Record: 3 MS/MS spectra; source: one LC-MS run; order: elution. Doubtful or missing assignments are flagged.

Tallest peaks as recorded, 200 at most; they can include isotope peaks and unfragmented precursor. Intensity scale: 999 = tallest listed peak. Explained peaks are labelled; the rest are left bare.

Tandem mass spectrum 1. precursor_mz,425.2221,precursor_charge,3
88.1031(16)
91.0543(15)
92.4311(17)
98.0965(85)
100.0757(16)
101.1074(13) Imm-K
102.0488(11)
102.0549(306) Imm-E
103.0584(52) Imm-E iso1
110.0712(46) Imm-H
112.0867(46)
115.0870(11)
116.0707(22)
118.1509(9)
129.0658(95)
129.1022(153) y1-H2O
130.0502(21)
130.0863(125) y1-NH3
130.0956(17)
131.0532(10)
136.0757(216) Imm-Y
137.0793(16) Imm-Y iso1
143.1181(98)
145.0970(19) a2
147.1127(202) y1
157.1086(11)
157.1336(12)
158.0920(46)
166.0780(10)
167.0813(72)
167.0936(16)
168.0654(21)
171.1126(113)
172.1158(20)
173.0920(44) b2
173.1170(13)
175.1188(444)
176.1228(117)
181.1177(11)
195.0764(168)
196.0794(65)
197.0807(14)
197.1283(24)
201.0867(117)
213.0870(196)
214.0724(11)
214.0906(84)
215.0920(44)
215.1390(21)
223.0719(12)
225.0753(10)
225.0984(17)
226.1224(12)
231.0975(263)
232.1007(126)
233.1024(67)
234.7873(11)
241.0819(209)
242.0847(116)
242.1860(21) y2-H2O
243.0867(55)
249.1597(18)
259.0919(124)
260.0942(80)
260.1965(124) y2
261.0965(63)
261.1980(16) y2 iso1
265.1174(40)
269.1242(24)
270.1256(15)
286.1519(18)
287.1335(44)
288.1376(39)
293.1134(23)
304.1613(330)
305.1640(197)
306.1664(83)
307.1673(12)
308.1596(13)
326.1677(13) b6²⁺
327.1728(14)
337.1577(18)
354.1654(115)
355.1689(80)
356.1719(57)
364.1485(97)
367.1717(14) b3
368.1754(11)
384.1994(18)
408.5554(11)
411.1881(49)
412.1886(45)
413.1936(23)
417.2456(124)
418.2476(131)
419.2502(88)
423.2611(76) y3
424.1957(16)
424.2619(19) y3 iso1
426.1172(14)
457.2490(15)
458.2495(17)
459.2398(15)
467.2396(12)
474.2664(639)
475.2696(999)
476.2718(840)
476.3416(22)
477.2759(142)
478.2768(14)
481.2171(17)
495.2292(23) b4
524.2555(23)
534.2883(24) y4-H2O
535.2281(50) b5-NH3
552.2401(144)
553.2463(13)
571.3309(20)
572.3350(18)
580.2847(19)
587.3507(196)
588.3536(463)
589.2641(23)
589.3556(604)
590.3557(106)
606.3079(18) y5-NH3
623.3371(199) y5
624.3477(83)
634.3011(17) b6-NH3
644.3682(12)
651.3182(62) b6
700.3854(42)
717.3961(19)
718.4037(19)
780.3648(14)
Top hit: ATH[Carbamidomethyl]QGVAEYLK, probability 0.55; [Carbamidomethyl]-ATHQGVAEYLK, probability 0.15
Observed mass: 1272.644 Da

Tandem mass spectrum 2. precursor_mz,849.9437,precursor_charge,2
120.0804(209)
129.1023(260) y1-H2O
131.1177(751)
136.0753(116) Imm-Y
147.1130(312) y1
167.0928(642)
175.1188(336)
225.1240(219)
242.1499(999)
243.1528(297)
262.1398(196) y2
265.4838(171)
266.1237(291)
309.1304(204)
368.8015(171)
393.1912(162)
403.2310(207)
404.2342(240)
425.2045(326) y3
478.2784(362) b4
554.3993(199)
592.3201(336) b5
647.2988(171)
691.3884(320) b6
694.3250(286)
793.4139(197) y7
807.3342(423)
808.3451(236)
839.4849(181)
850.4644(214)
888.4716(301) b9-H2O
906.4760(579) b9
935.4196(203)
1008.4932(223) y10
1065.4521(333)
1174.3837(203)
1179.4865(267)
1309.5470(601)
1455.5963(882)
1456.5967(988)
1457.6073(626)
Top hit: [Carbamidomethyl]-IVAHNVGSAPLSAYDK, probability 0.20; IVAH[Carbamidomethyl]NVGSAPLSAYDK, probability 0.20
Observed mass: 1697.873 Da

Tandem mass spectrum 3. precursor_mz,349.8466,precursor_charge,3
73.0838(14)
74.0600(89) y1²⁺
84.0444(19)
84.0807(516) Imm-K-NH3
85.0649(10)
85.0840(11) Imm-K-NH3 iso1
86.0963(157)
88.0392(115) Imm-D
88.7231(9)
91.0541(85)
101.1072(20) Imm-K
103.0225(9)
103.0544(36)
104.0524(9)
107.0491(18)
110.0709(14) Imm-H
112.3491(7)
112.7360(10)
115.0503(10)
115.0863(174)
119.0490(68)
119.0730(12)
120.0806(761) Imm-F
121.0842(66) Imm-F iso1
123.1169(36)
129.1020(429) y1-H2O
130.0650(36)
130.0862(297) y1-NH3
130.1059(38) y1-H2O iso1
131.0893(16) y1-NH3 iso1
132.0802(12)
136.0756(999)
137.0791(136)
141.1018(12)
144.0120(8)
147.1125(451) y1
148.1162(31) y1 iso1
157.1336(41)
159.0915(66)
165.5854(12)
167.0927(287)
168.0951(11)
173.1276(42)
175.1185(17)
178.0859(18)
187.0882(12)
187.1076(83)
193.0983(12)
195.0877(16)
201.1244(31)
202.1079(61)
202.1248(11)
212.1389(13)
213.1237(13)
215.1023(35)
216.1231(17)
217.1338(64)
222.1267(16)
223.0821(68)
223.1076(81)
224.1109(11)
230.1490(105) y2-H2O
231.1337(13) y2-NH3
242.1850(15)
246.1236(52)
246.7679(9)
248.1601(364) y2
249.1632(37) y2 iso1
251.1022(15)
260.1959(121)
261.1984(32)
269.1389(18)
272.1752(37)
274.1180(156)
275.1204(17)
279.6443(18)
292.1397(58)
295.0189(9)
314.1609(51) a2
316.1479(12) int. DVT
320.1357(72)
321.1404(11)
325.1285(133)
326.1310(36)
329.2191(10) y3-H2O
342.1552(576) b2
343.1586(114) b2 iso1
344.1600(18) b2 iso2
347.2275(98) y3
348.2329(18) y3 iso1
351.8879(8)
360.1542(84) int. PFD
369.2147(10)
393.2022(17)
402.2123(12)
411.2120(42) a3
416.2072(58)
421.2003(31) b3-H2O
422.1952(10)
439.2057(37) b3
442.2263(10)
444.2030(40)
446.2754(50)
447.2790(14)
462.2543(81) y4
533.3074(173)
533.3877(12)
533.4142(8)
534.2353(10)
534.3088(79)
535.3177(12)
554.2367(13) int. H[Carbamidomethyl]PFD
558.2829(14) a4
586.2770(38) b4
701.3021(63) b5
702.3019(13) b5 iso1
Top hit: FH[Carbamidomethyl]PFDVTK, probability 0.40; [Carbamidomethyl]-FHPFDVTK, probability 0.30
Observed mass: 1046.518 Da

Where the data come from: Conditions of this sample: organism: Helicobacter pylori. Enzyme used for proteolysis: trypsin.